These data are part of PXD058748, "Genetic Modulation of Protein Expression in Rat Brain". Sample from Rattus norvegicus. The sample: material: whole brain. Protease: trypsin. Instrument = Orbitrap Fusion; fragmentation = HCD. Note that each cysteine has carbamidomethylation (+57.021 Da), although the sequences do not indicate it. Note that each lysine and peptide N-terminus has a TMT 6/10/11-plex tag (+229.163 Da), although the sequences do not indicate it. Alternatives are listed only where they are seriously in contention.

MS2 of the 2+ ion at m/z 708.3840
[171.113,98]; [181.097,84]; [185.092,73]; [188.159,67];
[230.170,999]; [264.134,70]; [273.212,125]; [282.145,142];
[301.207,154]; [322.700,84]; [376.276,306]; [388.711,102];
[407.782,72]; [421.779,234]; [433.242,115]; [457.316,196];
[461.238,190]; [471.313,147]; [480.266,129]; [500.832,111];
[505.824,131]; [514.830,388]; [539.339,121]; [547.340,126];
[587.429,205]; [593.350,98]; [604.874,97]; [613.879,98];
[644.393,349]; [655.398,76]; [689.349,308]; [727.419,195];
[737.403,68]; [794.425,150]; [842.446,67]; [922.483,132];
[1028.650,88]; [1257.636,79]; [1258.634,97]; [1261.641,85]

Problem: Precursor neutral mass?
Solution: By the relation M = (m/z − 1.00728) × 2, M is 1414.753 Da.

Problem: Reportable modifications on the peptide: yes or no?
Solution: No, there is none to report.

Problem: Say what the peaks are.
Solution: tag ion = 230.170; b4 = 689.349; y1 = 376.276; y4 = 727.419; b2 = 461.238; b1 = 301.207; a1 = 273.212; y2 = 539.339; a2 = 433.242; y5 = 842.446

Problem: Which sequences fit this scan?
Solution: ACLDSTYK
Chance of being right: 99%
Looks chimeric with: SYLGSGAGAAGGGGADPGNK [z=3] - b2 = 480.266; y3 = 547.340; b3 = 593.350; y4 = 644.393; b5 = 737.403; b6 = 794.425; b8 = 922.483; y13 = 1257.636